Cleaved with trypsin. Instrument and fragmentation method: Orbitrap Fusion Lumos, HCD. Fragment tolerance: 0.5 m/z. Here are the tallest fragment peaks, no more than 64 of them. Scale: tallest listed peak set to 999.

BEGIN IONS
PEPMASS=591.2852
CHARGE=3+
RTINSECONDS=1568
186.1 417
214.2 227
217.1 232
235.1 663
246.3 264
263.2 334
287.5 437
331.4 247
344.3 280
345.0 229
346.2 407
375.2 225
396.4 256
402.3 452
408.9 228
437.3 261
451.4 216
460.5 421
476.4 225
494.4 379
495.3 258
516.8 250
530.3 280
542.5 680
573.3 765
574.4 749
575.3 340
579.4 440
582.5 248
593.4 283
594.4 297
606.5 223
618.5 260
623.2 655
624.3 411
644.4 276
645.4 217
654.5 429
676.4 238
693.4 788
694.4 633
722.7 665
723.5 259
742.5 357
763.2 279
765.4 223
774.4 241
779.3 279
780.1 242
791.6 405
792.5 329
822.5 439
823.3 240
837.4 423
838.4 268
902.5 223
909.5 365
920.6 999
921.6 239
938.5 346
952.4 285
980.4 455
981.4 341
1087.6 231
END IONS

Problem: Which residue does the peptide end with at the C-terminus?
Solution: R (arginine).

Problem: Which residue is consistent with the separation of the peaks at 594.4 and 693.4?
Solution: Taking the difference yields 99.0, in agreement with valine (V), residue mass 99.1.

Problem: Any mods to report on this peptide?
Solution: Negative.

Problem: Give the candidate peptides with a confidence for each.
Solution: QGHTAVVVASGADSEMGR
Conf.: 99%

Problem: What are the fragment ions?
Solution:
  693.4 b7
  980.4 y10
  579.4 y5
  822.5 y8 or y17++
  186.1 b2
  909.5 y9
  981.4 y10 iso1
  594.4 b6
  774.4 b8-H2O
  676.4 b7-NH3 or y6-H2O
  214.2 y2-H2O
  765.4 y7